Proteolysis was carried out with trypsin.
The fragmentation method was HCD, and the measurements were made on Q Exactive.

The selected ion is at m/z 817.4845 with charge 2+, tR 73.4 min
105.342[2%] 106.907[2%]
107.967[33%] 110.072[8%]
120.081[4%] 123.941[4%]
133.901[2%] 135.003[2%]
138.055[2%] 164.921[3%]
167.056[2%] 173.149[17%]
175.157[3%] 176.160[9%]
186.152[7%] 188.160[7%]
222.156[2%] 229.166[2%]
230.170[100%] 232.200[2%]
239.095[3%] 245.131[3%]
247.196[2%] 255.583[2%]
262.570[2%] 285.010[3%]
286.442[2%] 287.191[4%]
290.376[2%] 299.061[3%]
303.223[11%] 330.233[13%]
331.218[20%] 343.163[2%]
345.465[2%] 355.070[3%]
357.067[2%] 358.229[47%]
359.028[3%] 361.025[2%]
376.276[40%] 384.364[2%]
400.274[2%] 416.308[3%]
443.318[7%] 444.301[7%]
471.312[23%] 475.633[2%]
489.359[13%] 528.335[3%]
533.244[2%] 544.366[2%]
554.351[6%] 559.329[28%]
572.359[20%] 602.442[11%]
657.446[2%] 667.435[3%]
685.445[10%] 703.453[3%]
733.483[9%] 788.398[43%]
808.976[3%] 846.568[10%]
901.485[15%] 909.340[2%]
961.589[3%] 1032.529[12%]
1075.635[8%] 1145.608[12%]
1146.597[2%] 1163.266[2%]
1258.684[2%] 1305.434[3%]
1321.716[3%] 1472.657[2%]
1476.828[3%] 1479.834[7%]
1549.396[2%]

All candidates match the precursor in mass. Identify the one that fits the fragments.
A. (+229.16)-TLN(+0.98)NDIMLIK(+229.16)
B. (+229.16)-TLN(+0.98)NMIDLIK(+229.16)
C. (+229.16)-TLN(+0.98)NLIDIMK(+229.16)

(+229.16)-TLN(+0.98)NDIMLIK(+229.16), listed as A.

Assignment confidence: confident
Ion assignments:
230.170	cleaved tag
788.398	b5
376.276	y1
559.329	b3
331.218	b1
901.485	b6
489.359	y2
1032.529	b7
1145.608	b8
303.223	a1
602.442	y3
846.568	y5
733.483	y4
1075.635	y7
444.301	b2
808.976	parent-NH3++
961.589	y6
416.308	a2
1258.684	b9
343.163	internal LN(+0.98)N